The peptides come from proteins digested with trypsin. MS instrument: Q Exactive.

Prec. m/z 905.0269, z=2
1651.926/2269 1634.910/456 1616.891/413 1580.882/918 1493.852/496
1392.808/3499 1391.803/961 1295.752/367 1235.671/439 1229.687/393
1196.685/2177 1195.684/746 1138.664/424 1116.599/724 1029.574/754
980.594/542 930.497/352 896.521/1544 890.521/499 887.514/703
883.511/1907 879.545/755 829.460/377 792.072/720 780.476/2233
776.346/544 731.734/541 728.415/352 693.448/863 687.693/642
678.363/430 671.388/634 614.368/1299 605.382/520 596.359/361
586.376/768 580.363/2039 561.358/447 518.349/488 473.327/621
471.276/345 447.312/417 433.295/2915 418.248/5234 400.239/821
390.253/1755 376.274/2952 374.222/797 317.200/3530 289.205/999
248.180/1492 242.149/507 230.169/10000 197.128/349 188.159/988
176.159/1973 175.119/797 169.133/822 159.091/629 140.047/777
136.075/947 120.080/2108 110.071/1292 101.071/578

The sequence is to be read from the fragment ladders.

Converting the precursor at m/z 905.0269 (2+) to neutral mass gives 1808.039 Da.

From the C-terminus, the y series, with water plus one proton (19.018) as its origin:
y1 376.274: +357.256 = K(+229.16)
y2 433.295: +57.021 = G
y3 580.363: +147.068 = F
y4 693.448: +113.085 = L/I
y5 780.476: +87.028 = S
y6 879.545: +99.069 = V
y7 980.594: +101.049 = T
y9 1138.664: +158.070 = possibly A + S, or G + T
y10 1195.684: +57.020 = G
y12 1391.803: +196.119 = possibly P + V
MH+ exceeds the last y ion by 417.24, corresponding to possibly G + M, or S + T, after taking off the terminal +229.16

The b ladder begins at 1.007 (a proton) and is read from the N-terminus:
b1 317.200: +316.193 = S with the terminal +229.16
b2 418.248: +101.048 = T
b4 614.368: +196.120 = possibly P + V
b5 671.388: +57.020 = G
b6 728.415: +57.027 = G
b7 829.460: +101.045 = T
b8 930.497: +101.037 = T
b9 1029.574: +99.077 = V
b10 1116.599: +87.025 = S
b11 1229.687: +113.088 = L/I
Step from the final b ion to the whole peptide (MH+ - H2O): 561.35 = a gap (residues unknown)

Together the steps give (+229.16)-ST{196.120}GGTTVSLFGK(+229.16), with each open stretch written as its mass. L is written for L/I.

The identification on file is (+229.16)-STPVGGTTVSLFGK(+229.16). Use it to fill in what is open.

196.120 Da is PV, whose residues add up to 196.121.
Peptide mass: 1808.045 Da (calculated).

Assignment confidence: very strong
Peaks accounted for:
- tag ion, 230.169
- b2, 418.248
- b1, 317.200
- y1, 376.274
- y2, 433.295
- y5, 780.476
- F immonium, 120.080
- y3, 580.363
- a2, 390.253
- b4, 614.368
- a1, 289.205
- y12, 1391.803
- y4, 693.448
- int. PV-CO, 169.133
- b2-H2O, 400.239
- a4, 586.376
- y6, 879.545
- b9, 1029.574
- y10, 1195.684
- b10, 1116.599
- b5, 671.388
- y7, 980.594
- y9, 1138.664
- b11, 1229.687
- b7, 829.460
- b4-H2O, 596.359
- b8, 930.497
- b6, 728.415
- int. PV, 197.128